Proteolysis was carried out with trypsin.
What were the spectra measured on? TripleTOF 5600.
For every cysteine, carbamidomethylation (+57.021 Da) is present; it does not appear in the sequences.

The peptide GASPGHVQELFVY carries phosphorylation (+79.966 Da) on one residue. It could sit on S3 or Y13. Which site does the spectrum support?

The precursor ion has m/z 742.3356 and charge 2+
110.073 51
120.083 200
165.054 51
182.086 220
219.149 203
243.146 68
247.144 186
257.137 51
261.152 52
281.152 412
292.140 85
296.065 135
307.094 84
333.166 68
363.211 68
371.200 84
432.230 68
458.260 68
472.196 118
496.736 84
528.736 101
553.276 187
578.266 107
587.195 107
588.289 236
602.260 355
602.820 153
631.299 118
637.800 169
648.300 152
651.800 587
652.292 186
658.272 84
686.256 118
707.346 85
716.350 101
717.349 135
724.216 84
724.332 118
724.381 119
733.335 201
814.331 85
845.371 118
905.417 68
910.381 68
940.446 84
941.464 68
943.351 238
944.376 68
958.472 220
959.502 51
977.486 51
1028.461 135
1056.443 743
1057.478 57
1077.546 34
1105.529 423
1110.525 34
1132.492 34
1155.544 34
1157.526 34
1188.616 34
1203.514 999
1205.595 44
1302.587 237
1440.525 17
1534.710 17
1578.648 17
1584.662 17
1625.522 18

With the modification at S3, the peptide reads GAS(ph)PGHVQELFVY. b12++ at 651.800, b10 at 1056.443 and b11 at 1203.514: consistent with S3, not with Y13.

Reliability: 99%
Peaks accounted for:
| m/z | ion |
|---|---|
| 1203.514 | b11 |
| 1056.443 | b10 |
| 651.800 | b12++ |
| 1105.529 | b11-H3PO4 |
| 281.152 | y2 |
| 602.260 | b11++ |
| 943.351 | b9 |
| 1302.587 | b12 |
| 588.289 | b7-H3PO4 |
| 958.472 | b10-H3PO4 |
| 219.149 | int(FV-CO) |
| 733.335 | precursor-H2O++ |
| 120.083 | imm. F |
| 553.276 | b11-H3PO4++ |
| 247.144 | int(FV) |
| 602.820 | b12-H3PO4++ |
| 296.065 | b3 |
| 1028.461 | a10 |
| 472.196 | b9++ |
| 686.256 | b7 |
| 587.195 | b6 |
| 528.736 | b10++ |
| 716.350 | b8-H3PO4 |
| 292.140 | int(PGH) |
| 814.331 | b8 |
| 658.272 | a7 |
| 110.073 | imm. H |
| 1188.616 | y10 |